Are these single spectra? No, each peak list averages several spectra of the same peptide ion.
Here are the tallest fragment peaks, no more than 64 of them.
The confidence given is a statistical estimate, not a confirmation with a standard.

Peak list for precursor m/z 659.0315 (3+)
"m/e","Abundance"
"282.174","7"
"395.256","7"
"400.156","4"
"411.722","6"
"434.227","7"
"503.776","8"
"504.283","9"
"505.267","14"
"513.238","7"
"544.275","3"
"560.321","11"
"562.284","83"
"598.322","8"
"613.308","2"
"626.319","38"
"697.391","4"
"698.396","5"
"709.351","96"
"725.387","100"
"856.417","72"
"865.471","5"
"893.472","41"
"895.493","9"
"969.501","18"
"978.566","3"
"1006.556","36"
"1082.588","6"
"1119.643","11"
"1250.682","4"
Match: HFDLLVPALLFFGASATR
ID confidence: 99%
Modifications: none | Molecular formula: C95H143N23O23 | Monoisotopic mass: 1974.0727 Da | Matched intensity: 97% | Cleavages seen: 12 of 17
Ion assignments: int. PAL = 282.174, int. PALL = 395.256, b3 = 400.156, b7^2 = 411.722, y4 = 434.227, b9^2 = 503.776, b9^2 M+1 = 504.283, y5 = 505.267, b4 = 513.238, y6-18 = 544.275, b10^2 = 560.321, y6 = 562.284, a5 = 598.322, b5 = 626.319, a6 = 697.391, y7 = 709.351, b6 = 725.387, y8 = 856.417, a8 = 865.471, b8 = 893.472, y9 = 969.501, a9 = 978.566, b9 = 1006.556, y10 = 1082.588, b10 = 1119.643, y12 = 1250.682

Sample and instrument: This one is from Zea mays. Fragmented by CID.